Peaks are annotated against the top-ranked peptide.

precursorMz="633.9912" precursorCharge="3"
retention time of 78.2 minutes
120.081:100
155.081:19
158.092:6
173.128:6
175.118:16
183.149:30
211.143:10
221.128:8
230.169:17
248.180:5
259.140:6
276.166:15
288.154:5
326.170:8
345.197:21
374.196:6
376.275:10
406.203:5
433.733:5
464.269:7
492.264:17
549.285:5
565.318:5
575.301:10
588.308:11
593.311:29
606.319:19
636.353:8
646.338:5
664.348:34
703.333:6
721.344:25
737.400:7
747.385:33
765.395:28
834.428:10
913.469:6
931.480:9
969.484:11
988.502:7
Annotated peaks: none made
Best hit: not identified
Precursor neutral mass: 1898.952 Da

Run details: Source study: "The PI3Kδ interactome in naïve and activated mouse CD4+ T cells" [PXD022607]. This sample is of Mus musculus origin. Recorded for this sample: material: CD4+ T cell blasts; extract: streptavidin affinity purification; mixed: p110δ-AviTag vs control pull-down, unstimulated vs TCR-stimulated. Proteins were proteolysed with trypsin. Fragmentation by HCD; spectra measured on Q Exactive Plus.